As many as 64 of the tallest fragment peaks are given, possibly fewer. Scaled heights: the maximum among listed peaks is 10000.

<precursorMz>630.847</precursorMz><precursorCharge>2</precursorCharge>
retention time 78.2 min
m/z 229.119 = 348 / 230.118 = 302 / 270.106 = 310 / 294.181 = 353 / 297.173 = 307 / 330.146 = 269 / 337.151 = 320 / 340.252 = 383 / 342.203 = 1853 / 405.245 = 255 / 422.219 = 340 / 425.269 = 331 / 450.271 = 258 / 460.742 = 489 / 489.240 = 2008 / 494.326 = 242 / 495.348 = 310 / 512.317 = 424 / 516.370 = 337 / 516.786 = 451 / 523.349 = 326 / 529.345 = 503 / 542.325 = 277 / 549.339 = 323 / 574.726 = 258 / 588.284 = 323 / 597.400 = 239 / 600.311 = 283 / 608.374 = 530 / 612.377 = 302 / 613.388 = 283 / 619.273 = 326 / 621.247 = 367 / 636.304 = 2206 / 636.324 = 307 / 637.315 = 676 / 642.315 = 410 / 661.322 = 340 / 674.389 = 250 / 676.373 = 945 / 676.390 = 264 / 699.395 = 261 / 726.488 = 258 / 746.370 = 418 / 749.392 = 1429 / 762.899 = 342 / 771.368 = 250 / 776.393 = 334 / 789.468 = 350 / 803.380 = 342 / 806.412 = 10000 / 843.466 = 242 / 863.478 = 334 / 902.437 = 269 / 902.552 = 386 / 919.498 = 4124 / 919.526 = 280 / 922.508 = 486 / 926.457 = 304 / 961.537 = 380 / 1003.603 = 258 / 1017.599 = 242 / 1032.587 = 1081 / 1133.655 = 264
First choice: DLLIGIFGQER
Reliability: 99%
Competing matches: none
PTMs: none | Molecular formula: C57H93N15O17 | Intensity explained: 57% | Backbone bonds with an ion: 6 of 10 | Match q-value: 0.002 | Source protein: Nesprin-3 (SYNE3, Q6ZMZ3) | Protein positions: 504-514 | Organism: Homo sapiens | Stretches of unproven order: D1-L2, G8-R11
Fragment annotation:
  489.24 y4+
  636.30 y5+
  749.39 y6+
  806.41 y7+
  919.50 y8+
  1032.59 y9+
  516.79 y9++
  229.12 b2+
  342.20 b3+
  512.32 b5+
  619.27 y5-NH3+

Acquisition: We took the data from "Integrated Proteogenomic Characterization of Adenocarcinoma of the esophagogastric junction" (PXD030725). Species of origin: Homo sapiens. The digesting enzyme was trypsin. Data were collected on autoflex.